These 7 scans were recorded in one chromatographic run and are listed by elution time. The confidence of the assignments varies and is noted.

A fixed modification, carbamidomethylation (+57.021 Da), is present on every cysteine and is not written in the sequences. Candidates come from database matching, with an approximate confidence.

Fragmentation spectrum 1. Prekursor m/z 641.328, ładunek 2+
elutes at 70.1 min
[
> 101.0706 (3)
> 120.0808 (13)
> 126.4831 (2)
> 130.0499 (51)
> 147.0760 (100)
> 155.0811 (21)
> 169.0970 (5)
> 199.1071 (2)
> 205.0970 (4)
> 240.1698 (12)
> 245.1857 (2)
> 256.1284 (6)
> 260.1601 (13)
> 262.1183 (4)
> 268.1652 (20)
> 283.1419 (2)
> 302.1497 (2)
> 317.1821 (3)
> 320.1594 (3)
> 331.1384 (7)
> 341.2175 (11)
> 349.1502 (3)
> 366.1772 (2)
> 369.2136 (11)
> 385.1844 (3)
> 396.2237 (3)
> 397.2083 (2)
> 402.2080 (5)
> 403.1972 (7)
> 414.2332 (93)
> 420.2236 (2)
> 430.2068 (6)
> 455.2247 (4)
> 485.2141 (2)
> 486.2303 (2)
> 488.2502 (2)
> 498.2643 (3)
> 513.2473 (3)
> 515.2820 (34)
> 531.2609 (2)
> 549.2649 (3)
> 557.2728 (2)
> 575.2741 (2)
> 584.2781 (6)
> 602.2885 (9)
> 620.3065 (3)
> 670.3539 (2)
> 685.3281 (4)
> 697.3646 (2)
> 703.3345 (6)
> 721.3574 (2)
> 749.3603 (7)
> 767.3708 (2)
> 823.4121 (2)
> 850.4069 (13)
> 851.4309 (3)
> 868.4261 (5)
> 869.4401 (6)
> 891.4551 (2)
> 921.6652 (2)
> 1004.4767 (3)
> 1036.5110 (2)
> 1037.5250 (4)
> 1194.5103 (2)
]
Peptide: FGGSVTAFTPGIQ
Estimated confidence: 0.99
Calculated mass: 1280.6401 Da | Explained intensity: 80% | Taxon: Sordaria macrospora | Order not shown by the fragments: F1-G2, V5-T6
Peak labels: 147.0760 (y1), 414.2332 (y4), 130.0499 (y1-NH3), 515.2820 (y5), 155.0811 (int(PG)), 268.1652 (int(PGI)), 120.0808 (immonium F), 850.4069 (b9-H2O), 260.1601 (y2), 369.2136 (int(TPGI)), 602.2885 (b7-H2O), 749.3603 (b8-H2O), 331.1384 (b4-H2O), 403.1972 (int(FTPG)), 256.1284 (int(TPG)), 430.2068 (b5-H2O), 868.4261 (b9), 262.1183 (b3), 205.0970 (b2), 349.1502 (b4), 620.3065 (b7), 320.1594 (int(TAF)), 1004.4767 (b11-H2O), 549.2649 (b6), 396.2237 (y4-H2O), 317.1821 (y3), 101.0706 (immonium Q), 531.2609 (b6-H2O), 199.1071 (int(TP)), 767.3708 (b8), 302.1497 (int(TAF-H2O)), 397.2083 (y4-NH3)

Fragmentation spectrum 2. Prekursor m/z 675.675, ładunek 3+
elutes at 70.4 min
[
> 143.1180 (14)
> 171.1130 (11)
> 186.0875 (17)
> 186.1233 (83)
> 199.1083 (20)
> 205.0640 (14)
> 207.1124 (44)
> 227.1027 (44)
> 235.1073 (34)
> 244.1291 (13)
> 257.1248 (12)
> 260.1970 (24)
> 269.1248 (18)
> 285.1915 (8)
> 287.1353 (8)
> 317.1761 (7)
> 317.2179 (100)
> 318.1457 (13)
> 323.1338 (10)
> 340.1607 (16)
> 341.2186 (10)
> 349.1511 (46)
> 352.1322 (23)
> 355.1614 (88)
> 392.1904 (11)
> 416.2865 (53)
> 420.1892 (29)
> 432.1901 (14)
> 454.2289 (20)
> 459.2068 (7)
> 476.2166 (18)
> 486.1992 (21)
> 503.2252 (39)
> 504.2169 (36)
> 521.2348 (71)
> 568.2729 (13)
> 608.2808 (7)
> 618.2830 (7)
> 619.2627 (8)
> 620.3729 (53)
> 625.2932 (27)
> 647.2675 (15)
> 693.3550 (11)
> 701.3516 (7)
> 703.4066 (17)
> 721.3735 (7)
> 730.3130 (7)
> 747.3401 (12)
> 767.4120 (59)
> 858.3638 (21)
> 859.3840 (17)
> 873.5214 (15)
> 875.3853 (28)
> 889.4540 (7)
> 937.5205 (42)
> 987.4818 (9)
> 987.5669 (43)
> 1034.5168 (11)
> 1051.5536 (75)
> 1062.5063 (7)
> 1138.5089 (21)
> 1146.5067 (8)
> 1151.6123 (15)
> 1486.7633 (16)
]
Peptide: YANATPEQVNGLM(ox)GFVGKL
Estimated confidence: 0.99
Calculated mass: 2024.0037 Da | Explained intensity: 84% | Taxon: Sordaria macrospora | Order not shown by the fragments: Y1-A2, G11-L12, G14-F15, K18-L19
Peak labels: 317.2179 (y3), 355.1614 (int(PEQ)), 186.1233 (int(GK)), 1051.5536 (y10), 521.2348 (b5), 767.4120 (y7), 416.2865 (y4), 620.3729 (y6), 349.1511 (b3), 207.1124 (a2), 227.1027 (int(PE)), 987.5669 (y10-CH4SO), 937.5205 (y9), 503.2252 (b5-H2O), 504.2169 (b5-NH3), 235.1073 (b2), 420.1892 (b4), 875.3853 (b8), 625.2932 (int(PEQVNG)), 260.1970 (y2), 352.1322 (int(M(ox)GF)), 858.3638 (b8-NH3), 454.2289 (int(PEQV)), 199.1083 (int(TP)), 269.1248 (int(NAT-H2O)), 186.0875 (int(AN)), 1486.7633 (y14-H2O), 873.5214 (y9-CH4SO), 143.1180 (int(GL-CO)), 205.0640 (int(M(ox)G)), 432.1901 (int(NGLM(ox))), 568.2729 (int(PEQVN)), 318.1457 (int(GLM(ox))), 257.1248 (int(ANA)), 747.3401 (b7), 392.1904 (a4), 1034.5168 (y10-NH3), 171.1130 (int(GL)), 287.1353 (int(NAT)), 285.1915 (int(VGK)), 618.2830 (b6), 730.3130 (b7-NH3)

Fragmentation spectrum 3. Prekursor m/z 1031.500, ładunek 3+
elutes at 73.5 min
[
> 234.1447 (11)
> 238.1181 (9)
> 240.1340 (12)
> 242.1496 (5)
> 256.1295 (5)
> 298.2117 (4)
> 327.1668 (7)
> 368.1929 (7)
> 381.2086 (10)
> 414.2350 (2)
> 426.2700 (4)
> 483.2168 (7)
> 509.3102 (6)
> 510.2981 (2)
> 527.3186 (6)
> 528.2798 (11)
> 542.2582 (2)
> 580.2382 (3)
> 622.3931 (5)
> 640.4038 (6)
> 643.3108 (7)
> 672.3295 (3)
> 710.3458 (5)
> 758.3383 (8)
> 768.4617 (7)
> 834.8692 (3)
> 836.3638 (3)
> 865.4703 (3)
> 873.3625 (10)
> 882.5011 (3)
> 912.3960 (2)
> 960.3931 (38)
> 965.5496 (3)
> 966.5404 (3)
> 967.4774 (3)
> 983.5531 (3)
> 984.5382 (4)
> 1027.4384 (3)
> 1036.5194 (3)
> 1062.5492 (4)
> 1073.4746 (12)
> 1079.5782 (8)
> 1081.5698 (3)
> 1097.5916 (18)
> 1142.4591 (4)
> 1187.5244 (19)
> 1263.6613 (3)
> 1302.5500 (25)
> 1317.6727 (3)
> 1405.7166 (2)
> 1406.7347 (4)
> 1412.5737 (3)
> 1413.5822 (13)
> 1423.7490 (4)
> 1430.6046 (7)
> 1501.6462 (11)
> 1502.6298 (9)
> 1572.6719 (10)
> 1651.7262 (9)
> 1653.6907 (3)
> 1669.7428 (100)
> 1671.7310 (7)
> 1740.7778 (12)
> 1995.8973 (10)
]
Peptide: IAIQTLQNTNPSAAPAAQN(deam)NLSDDDFFSK
Estimated confidence: 0.98
Calculated mass: 3091.4734 Da | Explained intensity: 86% | Taxon: Sordaria macrospora | Order not shown by the fragments: I1-I3, P11-A13, S28-K29
Peak labels: 1669.7428 (y15), 960.3931 (y8), 1302.5500 (y11), 1187.5244 (y10), 1097.5916 (b10), 1413.5822 (y12-NH3), 1073.4746 (y9), 1740.7778 (y16), 240.1340 (int(AAP)), 234.1447 (y2), 1501.6462 (y13), 528.2798 (y4), 873.3625 (y7), 1995.8973 (y19), 381.2086 (y3), 1572.6719 (y14), 1651.7262 (y15-H2O), 758.3383 (y6), 1079.5782 (b10-H2O), 368.1929 (int(PAAQ)), 768.4617 (b7), 483.2168 (int(PAAQN(deam))), 1430.6046 (y12), 643.3108 (y5), 327.1668 (int(PSAA)), 640.4038 (b6), 527.3186 (b5), 509.3102 (b5-H2O), 256.1295 (y4-NH3^2), 242.1496 (int(IQ)), 622.3931 (b6-H2O), 426.2700 (b4), 1406.7347 (b14-NH3), 298.2117 (b3), 1423.7490 (b14), 965.5496 (b9-H2O), 983.5531 (b9), 1263.6613 (b12-H2O), 865.4703 (b8-NH3), 966.5404 (b9-NH3), 882.5011 (b8), 1412.5737 (y12-H2O), 510.2981 (b5-NH3), 414.2350 (int(AIQT))

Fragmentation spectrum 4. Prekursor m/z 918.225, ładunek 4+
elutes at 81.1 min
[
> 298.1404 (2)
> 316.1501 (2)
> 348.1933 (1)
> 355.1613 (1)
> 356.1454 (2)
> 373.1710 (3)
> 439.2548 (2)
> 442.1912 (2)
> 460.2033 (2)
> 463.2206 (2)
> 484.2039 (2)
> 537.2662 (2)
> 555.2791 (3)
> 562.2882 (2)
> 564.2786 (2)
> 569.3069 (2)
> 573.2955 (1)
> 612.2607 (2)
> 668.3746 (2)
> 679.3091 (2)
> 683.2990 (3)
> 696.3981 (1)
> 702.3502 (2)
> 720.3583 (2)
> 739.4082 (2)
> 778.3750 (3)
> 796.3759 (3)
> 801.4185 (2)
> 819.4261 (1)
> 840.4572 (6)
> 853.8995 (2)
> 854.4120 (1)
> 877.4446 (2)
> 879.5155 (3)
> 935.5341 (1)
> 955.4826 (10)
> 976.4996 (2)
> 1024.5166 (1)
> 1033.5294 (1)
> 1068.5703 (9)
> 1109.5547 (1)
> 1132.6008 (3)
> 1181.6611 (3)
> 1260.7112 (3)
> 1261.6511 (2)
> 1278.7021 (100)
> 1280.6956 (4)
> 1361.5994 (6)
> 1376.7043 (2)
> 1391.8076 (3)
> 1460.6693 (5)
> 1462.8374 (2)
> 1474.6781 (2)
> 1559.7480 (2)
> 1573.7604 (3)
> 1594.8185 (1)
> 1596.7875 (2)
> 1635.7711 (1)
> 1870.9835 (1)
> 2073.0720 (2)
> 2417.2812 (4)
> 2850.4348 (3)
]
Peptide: GSIDSLFVVTTM(diox)GKQPEEQQAIPLIDTAVEHGVK
Estimated confidence: 0.75
Peak labels: 1278.7021 (y12), 955.4826 (y9), 1068.5703 (y10), 840.4572 (y8), 1391.8076 (y13), 683.2990 (int(PEEQQA)), 1181.6611 (y11), 1260.7112 (y12-H2O), 373.1710 (b4), 555.2791 (b6-H2O), 316.1501 (int(SID)), 569.3069 (y5), 801.4185 (b8-H2O), 1462.8374 (y14), 739.4082 (y7), 702.3502 (b7-H2O), 356.1454 (int(PEE)), 668.3746 (y6), 439.2548 (int(PLID)), 612.2607 (int(PEEQQ)), 720.3583 (b7), 1376.7043 (y25^2), 442.1912 (b5-H2O), 298.1404 (int(SID-H2O)), 484.2039 (int(QPEE)), 460.2033 (b5), 463.2206 (int(DSLF)), 1596.7875 (b15), 819.4261 (b8), 348.1933 (int(SLF)), 696.3981 (y13^2), 355.1613 (b4-H2O), 573.2955 (b6)

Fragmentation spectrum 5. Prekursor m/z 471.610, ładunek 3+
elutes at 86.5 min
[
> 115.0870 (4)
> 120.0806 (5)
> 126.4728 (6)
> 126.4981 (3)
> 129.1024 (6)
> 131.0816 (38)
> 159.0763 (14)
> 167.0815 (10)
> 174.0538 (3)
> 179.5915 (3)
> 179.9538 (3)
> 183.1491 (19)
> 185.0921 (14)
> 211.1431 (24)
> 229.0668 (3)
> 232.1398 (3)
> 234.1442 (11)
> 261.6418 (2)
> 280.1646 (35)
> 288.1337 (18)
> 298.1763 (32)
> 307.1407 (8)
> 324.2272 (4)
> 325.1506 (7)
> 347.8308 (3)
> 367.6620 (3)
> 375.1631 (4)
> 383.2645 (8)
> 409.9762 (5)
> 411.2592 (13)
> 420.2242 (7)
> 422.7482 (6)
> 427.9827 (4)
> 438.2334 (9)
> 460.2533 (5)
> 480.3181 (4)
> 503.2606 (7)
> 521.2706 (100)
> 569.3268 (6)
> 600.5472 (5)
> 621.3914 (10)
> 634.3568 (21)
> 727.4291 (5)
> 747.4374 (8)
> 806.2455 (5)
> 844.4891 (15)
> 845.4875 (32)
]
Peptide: SAPSLIPLLPW(kyn)SK
Estimated confidence: 0.65
Peak labels: 521.2706 (y4), 131.0816 (a2), 280.1646 (int(PSL-H2O)), 298.1763 (int(PSL)), 211.1431 (int(IP)), 634.3568 (y5), 183.1491 (int(IP-CO)), 288.1337 (int(PW(kyn))), 844.4891 (y7), 159.0763 (b2), 185.0921 (int(PS)), 411.2592 (int(PSLI)), 234.1442 (y2), 167.0815 (int(PS-H2O)), 621.3914 (int(PSLIPL)), 438.2334 (b5-H2O), 747.4374 (y6), 325.1506 (b4-H2O), 503.2606 (y4-H2O), 569.3268 (b6), 422.7482 (y7^2), 129.1024 (y1-H2O), 324.2272 (int(LIP)), 375.1631 (int(PW(kyn)S))

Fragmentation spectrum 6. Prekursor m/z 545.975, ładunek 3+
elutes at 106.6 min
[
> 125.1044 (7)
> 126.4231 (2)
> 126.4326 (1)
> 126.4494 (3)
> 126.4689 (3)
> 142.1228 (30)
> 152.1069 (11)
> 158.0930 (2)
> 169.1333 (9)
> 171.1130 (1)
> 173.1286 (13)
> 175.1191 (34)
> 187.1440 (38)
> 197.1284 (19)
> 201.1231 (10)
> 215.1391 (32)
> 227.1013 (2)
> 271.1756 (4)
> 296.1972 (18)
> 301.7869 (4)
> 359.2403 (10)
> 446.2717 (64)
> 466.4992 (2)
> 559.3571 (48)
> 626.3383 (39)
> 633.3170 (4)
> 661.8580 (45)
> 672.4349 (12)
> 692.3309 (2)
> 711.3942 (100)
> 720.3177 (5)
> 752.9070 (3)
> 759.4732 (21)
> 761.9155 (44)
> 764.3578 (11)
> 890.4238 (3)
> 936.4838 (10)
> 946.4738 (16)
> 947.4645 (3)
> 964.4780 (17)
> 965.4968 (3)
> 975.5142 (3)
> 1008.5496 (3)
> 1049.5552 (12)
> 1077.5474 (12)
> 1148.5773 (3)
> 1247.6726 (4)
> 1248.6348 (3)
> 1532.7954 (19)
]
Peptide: LTVAPEMLSLLSALR with a sodium ion in place of a proton (+21.982 Da) (unlocalised)
Estimated confidence: 0.90
Taxon: Sordaria macrospora
Peak labels: 711.3942 (y13^2), 446.2717 (y4), 559.3571 (y5), 661.8580 (y12^2), 761.9155 (y14^2), 626.3383 (y11^2), 187.1440 (a2), 175.1191 (y1), 215.1391 (b2), 759.4732 (y7), 197.1284 (b2-H2O), 296.1972 (b3-H2O), 964.4780 (b9), 946.4738 (b9-H2O), 173.1286 (int(TV-CO)), 1077.5474 (b10), 672.4349 (y6), 764.3578 (b7), 201.1231 (int(TV)), 936.4838 (a9), 359.2403 (y3), 633.3170 (b6), 271.1756 (y2-NH3), 752.9070 (y14-H2O^2), 158.0930 (y1-NH3), 171.1130 (int(VA))

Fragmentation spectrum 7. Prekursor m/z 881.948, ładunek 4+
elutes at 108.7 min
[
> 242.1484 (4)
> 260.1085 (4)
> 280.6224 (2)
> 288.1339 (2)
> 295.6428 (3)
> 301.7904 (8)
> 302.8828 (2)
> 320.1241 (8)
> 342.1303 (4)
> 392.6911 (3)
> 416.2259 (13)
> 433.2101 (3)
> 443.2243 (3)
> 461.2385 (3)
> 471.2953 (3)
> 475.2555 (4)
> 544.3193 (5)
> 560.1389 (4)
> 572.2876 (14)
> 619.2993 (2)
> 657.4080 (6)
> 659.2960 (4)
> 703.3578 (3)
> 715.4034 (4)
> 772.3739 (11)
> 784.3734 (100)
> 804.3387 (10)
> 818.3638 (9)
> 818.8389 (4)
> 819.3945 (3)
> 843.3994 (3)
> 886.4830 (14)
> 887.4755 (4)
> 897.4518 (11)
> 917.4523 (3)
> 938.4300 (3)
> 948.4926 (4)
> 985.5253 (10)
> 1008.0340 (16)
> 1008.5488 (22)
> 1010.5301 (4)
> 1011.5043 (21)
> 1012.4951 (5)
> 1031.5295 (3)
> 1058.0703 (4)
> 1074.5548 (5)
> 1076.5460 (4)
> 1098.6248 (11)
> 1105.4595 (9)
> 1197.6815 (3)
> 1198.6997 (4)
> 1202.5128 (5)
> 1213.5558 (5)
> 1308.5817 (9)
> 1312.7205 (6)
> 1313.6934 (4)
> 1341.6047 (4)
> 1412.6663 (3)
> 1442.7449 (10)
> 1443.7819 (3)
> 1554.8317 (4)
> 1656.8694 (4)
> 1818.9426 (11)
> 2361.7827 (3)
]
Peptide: TW(diox)LPYSSALSSGEVPVYTLEDVLVNDIKGPSR
Estimated confidence: 0.40
Peak labels: 1008.0340 (y18^2), 886.4830 (y8), 416.2259 (y4), 1098.6248 (y10), 1818.9426 (y16), 985.5253 (y9), 320.1241 (b2), 1312.7205 (y12), 657.4080 (y6), 544.3193 (y5), 1554.8317 (y14), 1197.6815 (y11), 938.4300 (b8), 433.2101 (b3), 1031.5295 (y29^3), 461.2385 (int(LPYS))

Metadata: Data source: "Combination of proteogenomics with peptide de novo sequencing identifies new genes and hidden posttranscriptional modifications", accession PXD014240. The sample analysed here came from Sordaria macrospora. Recorded for this sample: strain: R19027 (wild type); genotype: wild type; genome: PRJNA391581; material: mycelium; time: 7 days; medium: BMM liquid medium; method: trypsin digestion, pH 8. Enzyme: trypsin.